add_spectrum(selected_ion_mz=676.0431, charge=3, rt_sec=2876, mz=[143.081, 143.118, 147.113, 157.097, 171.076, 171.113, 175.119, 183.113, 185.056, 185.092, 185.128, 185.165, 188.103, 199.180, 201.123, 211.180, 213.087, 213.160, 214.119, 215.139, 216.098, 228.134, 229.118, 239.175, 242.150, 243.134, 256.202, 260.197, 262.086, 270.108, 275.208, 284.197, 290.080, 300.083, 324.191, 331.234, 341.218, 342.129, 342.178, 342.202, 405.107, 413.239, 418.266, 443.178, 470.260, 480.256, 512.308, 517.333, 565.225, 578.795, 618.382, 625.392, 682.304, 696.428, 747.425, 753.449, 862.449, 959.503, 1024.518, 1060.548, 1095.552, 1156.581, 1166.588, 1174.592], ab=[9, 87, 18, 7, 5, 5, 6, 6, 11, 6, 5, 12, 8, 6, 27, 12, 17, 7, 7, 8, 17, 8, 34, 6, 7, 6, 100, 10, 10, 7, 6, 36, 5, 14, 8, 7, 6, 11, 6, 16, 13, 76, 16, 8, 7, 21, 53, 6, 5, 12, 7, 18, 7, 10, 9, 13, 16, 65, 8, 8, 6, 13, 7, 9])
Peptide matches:
* [Carbamidomethyl]-LIEVIAGVNTPDETVSAIK, fairly confident
Elemental formula: C89H152N22O31
Theoretical neutral mass: 2025.0994 Da
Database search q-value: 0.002
Neutral mass: 2025.107 Da
Matched peaks: a2 = 256.202, a1 = 143.118, b3 = 413.239, y9 = 959.503, b4 = 512.308, b2 = 284.197, internal EV = 229.118, y4-NH3(2+) = 201.123, y9(2+) = 480.256, y1 = 147.113, b5 = 625.392, internal NT = 216.098, internal PD = 213.087, y4 = 418.266, y8 = 862.449, internal IEV = 342.202, b7 = 753.449, y11-H2O = 1156.581, y11-H2O(2+) = 578.795, internal VI-CO = 185.165, internal PDE = 342.129, y2 = 260.197, b6 = 696.428, y7 = 747.425, y11 = 1174.592, internal NT-CO = 188.103, internal AGV = 228.134, internal IEV-H2O = 324.191, internal IE-CO = 215.139, y10 = 1060.548, internal TPDE = 443.178, internal GV = 157.097, y6 = 618.382, internal IAG = 242.150, internal VI = 213.160, y3 = 331.234, internal VN = 214.119, internal VIAG = 341.218, y5 = 517.333, internal IE = 243.134, internal PD-CO = 185.092, internal AGVN = 342.178, internal IA = 185.128, b1 = 171.113

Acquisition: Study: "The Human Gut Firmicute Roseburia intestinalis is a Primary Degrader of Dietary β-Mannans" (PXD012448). Species of origin: Roseburia intestinalis L1-82. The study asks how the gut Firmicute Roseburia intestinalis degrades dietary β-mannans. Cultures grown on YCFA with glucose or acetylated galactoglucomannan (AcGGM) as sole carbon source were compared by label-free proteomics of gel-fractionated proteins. The sample: strain: L1-82; genome: PRJNA30005; medium: YCFA with 0.5% acetylated galactoglucomannan; time: mid-exponential phase. The proteins underwent trypsin digestion. Fragmentation by HCD; spectra measured on Q Exactive.